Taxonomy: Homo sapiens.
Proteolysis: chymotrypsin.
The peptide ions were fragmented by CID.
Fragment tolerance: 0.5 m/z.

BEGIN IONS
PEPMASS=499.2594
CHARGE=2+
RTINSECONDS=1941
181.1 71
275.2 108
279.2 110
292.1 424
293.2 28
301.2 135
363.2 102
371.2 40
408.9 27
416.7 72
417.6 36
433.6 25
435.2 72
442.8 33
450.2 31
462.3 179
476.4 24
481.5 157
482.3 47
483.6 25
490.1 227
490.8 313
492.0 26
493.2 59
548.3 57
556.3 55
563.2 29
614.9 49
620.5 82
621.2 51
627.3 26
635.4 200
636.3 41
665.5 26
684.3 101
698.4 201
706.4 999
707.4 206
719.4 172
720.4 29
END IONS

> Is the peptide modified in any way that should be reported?
No, none to report.

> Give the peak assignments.
y2 +PY (279.2), y3 +R (435.2), y4 +L (548.3), y5 +S (635.4), y6 +A (706.4), b2 +YQ (292.1), b3 +A (363.2), b4 +S (450.2), b5 +L (563.2), b6 +R (719.4), p-H2O 2+ (490.1), y5 isotope (636.3), y6 isotope (707.4), b6 isotope (720.4)

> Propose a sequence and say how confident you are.
#1 YQASLRPY (99%)

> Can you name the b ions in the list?
b2, b3, b4, b5 and b6.

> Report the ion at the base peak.
The peak at m/z 706.4 is y6: the last 6 residues (ASLRPY), charge 1+.